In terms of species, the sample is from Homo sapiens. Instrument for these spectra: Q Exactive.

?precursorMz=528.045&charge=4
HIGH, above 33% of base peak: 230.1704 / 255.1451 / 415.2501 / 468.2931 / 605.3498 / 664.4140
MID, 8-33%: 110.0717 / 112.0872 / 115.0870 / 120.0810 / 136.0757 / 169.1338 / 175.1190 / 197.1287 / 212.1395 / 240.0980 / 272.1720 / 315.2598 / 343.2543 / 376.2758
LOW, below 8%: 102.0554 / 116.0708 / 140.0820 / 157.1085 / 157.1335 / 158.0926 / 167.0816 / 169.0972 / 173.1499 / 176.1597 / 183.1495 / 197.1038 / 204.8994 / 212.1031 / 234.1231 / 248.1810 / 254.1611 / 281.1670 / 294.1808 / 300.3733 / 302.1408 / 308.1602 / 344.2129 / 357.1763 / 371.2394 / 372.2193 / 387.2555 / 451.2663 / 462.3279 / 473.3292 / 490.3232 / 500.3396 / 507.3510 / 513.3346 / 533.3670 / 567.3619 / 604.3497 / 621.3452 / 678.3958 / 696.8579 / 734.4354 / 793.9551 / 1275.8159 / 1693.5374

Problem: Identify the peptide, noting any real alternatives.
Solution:
1. (tmt)-PVT(ph)FDRK(tmt)C(cam)VPVPR 90%

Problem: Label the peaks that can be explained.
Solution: y4 (468.2931); y2-NH3 (255.1451); tag ion (230.1704); y2 (272.1720); y1 (175.1190); immonium F (120.0810); immonium R-NH3 (112.0872); y1-NH3 (158.0926); int. PVP (294.1808); y3 (371.2394); y4-NH3 (451.2663); y9²⁺ (678.3958); y5 (567.3619); y1-H2O (157.1085); y2-H2O (254.1611)

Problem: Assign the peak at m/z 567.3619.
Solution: Peak m/z 567.3619 -> y5: the last 5 residues (VPVPR), charge 1+.